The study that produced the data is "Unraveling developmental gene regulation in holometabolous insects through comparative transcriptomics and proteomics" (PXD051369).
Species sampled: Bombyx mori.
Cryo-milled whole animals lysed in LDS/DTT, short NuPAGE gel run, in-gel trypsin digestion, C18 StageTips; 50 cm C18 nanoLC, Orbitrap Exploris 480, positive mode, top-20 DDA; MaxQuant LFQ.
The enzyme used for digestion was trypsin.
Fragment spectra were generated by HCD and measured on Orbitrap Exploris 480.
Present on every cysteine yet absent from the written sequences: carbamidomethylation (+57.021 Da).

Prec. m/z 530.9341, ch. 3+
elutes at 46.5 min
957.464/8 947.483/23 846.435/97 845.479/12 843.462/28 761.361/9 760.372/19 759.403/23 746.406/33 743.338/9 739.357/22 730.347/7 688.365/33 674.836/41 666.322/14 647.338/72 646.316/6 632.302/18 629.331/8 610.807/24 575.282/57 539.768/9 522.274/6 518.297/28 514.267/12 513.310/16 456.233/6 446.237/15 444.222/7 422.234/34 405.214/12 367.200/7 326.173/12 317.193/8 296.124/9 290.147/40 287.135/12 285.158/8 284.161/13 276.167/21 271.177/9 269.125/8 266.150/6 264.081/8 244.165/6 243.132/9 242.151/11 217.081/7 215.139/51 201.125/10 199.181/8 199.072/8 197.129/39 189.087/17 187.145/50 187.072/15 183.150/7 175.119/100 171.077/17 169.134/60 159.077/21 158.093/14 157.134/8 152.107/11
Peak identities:
y1+ +R	175.119
y4+ +EAF	522.274
y9++	539.768
y10++ +A	575.282
y11++ +A	610.807
y12++ +Q	674.836
y13++ +E	739.357
b2+ +LE	243.132
y1-NH3+	158.093
y12-NH3++	666.322
y13-H2O++	730.347
a2+	215.139
Best candidate: LEQAAGVRDEEAFR
How sure: high
Modified residues: none; Elemental formula: C67H107N21O24; Precursor error: +0.4 ppm; Protein: Dynactin subunit 2 (101735731, A0A8R1WKY0); Observed mass: 1589.780 Da; Order not fixed by the main ion series: G6-E10, E11-F13
Likely co-fragmented peptide: LTSAIEEAAR (2+), giving y3+ 317.193, y4+ 446.237, y6+ 688.365, y7+ 759.403, y8+ 846.435, y9+ 947.483